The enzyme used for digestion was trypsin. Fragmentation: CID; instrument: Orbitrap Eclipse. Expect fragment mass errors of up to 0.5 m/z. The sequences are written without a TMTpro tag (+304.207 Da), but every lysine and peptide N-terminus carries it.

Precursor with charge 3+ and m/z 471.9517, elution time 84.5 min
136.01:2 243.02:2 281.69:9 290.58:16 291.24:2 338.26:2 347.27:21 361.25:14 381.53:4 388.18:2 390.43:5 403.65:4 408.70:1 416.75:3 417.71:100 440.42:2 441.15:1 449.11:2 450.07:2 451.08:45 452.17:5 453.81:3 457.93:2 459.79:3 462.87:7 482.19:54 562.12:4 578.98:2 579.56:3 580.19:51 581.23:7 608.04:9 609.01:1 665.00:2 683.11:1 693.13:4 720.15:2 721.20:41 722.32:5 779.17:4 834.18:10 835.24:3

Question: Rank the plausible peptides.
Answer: SSELLEK
Confidence: highly likely, 95%

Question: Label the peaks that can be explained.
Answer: 281.69 y2-H2O++; 290.58 y2++; 347.27 y3++; 361.25 b4++; 403.65 y4++; 417.71 b5++; 451.08 y1; 452.17 y1 M+1; 482.19 b6++; 562.12 y2-H2O; 580.19 y2; 581.23 y2 M+1; 608.04 b3; 609.01 b3 M+1; 693.13 y3; 721.20 b4; 722.32 b4 M+1; 834.18 b5; 835.24 b5 M+1

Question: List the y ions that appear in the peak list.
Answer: y1, y2, y3 and y4.